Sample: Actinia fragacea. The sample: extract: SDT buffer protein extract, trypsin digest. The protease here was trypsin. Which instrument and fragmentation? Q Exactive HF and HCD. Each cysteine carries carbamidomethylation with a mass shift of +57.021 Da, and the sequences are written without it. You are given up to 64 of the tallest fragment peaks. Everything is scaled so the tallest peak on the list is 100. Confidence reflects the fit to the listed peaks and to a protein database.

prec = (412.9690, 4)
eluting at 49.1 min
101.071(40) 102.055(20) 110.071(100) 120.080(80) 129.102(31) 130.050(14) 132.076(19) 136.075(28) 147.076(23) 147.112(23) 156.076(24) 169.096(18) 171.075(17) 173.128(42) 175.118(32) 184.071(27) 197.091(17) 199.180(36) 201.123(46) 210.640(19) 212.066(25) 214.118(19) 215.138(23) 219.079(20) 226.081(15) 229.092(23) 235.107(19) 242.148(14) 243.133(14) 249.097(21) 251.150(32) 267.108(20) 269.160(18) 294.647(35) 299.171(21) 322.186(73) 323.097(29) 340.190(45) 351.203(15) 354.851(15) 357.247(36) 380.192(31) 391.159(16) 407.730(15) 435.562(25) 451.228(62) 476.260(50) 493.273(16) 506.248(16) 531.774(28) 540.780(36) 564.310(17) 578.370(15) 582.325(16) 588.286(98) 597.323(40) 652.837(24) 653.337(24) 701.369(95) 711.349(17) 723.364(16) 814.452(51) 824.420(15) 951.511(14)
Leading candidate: VNNQLEHLLHEFR
Probability correct: 99%
PTMs: none | Error: -0.8 ppm | Matched intensity: 60% | Cleavages seen: 10 of 12 | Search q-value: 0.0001 | Source protein: Intraflagellar transport protein 57 homolog (LOC116303133, A0A6P8IPT5) | Protein positions: 292-304 | Measured neutral mass: 1647.847 Da | Termini: one end was not made by the enzyme | Residues whose order the peaks leave open: V1-N2, N3-Q4
Labelled peaks:
imm. H: 110.071
y4+: 588.286
y5+: 701.369
imm. F: 120.080
y2+: 322.186
y3+: 451.228
y6+: 814.452
y7++: 476.260
y9++: 597.323
imm. Q: 101.071
y8++: 540.780
y4++: 294.647
y1+: 175.118
int HL: 251.150
int LEH: 380.192
y8-H2O++: 531.774
y10-NH3++ iso1: 653.337
y10-NH3++: 652.837
int NN: 229.092
int LE-CO: 215.138
int EH-H2O: 249.097
int EH: 267.108
imm. E: 102.055
b2+: 214.118
b2-NH3+: 197.091
int LEHL: 493.273
y6++: 407.730
int QL: 242.148
int LE: 243.133
y7+: 951.511